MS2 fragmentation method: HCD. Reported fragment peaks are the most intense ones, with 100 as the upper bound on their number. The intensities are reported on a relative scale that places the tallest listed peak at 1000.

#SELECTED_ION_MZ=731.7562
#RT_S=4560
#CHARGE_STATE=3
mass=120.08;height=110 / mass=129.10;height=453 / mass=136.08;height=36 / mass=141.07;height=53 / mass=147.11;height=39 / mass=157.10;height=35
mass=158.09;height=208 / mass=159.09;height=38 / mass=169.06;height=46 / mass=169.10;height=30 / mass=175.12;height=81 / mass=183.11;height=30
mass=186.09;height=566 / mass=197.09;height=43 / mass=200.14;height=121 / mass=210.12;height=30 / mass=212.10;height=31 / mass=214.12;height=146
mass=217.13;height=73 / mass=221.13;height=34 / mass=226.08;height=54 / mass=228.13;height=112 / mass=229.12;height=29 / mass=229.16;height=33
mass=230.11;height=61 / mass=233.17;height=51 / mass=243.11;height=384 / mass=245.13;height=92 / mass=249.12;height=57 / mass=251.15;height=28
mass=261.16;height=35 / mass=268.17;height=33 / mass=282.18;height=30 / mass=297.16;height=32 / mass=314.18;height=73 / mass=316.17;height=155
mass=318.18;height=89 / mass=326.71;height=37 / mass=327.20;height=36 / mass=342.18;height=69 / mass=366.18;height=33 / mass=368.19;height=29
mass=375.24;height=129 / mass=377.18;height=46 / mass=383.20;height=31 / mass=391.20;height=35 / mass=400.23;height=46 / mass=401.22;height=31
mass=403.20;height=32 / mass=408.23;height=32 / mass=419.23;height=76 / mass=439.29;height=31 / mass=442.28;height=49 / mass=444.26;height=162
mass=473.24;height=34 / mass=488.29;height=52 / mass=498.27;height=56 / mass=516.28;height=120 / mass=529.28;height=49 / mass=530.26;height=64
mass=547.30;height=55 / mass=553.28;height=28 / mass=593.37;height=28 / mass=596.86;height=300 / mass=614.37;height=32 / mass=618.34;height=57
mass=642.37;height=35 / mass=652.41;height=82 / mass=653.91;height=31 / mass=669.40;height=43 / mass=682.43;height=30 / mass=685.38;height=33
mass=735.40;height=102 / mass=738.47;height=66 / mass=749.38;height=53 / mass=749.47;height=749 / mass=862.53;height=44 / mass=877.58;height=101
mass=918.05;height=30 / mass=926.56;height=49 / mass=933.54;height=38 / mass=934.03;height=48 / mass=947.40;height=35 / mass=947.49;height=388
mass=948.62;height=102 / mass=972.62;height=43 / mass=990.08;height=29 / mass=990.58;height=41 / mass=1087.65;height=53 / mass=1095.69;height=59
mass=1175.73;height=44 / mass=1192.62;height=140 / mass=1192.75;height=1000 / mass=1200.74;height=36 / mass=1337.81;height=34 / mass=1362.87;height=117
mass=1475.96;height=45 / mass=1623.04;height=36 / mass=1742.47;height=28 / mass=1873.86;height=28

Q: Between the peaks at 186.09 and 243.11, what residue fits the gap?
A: The observed gap, 57.02, agrees with the residue mass of glycine (G), 57.02.

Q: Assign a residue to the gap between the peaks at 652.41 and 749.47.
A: The spacing of 97.06 matches proline (P), whose residue mass is 97.05.

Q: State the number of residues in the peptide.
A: A total of 21 residues.

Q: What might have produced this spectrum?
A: NAGVQTFLGIPFAKPPLGPLR
Reliability: 99%
Lower-ranked matches: none

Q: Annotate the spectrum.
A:
749.47 → y7+
186.09 → b2+
243.11 → b3+
596.86 → y11++
158.09 → a2+
444.26 → internal-PFAK
316.17 → internal-PFA
375.24 → y7++
228.13 → internal-AGV
120.08 → Imm-F
318.18 → internal-FLG
652.41 → y6+
175.12 → y1+
419.23 → internal-TFLG
314.18 → a4+
342.18 → b4+
226.08 → b3-NH3+
442.28 → y4+
377.18 → internal-QTF
169.06 → b2-NH3+
326.71 → y6++
268.17 → internal-GIP
439.29 → y8++
553.28 → b6-H2O+